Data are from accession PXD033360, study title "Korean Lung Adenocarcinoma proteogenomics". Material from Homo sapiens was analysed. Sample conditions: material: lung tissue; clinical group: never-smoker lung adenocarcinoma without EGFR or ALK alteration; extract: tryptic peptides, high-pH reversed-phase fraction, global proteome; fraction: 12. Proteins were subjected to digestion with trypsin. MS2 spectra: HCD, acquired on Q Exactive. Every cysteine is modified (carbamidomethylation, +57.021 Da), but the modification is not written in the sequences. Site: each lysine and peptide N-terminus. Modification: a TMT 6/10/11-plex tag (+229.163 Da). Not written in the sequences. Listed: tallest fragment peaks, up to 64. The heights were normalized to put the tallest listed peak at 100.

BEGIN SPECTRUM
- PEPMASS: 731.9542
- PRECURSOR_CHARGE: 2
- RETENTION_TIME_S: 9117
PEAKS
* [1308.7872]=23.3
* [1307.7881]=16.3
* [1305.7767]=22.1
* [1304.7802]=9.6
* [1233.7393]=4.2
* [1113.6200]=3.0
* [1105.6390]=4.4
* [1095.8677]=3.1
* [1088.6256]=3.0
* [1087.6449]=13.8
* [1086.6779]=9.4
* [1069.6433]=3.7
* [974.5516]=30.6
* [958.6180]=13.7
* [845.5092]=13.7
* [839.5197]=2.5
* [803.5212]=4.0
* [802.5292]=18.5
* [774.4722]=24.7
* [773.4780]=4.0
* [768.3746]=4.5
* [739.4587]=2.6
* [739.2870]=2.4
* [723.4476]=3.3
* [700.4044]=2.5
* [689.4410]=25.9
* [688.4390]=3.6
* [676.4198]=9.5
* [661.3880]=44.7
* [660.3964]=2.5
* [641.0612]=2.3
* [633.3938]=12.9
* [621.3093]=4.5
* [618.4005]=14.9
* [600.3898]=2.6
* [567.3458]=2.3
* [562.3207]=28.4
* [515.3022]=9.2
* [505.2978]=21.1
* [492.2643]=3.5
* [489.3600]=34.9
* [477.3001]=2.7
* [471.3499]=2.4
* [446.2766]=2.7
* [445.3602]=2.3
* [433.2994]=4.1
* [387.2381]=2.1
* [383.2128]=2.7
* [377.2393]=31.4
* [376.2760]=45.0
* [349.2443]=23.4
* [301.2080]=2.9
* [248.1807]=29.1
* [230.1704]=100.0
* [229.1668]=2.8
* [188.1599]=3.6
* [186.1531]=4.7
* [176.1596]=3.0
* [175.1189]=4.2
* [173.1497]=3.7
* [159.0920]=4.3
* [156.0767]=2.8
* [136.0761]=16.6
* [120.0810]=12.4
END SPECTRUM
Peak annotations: 376.2760 = y1; 489.3600 = y2; 618.4005 = y3; 689.4410 = y4; 802.5292 = y5; 958.6180 = y7; 1086.6779 = y8; 377.2393 = b1; 505.2978 = b2; 562.3207 = b3; 661.3880 = b4; 774.4722 = b5; 845.5092 = b6; 974.5516 = b7; 1087.6449 = b8; 471.3499 = y2-H2O; 600.3898 = y3-H2O; 349.2443 = a1; 477.3001 = a2; 633.3938 = a4; 723.4476 = prec-NH3^2; 120.0810 = immonium F; 230.1704 = cleaved tag
Match: FQGVIAELK (prob. 99%)
PTMs: only the fixed ones
Formula: C63[13C]8H117N13[15N]2O17
Theoretical neutral mass: 1461.8961 Da
Cleavages seen: 8 of 8
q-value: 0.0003
Protein: Collagen alpha-1(XVIII) chain (COL18A1, P39060)
Taxon: Homo sapiens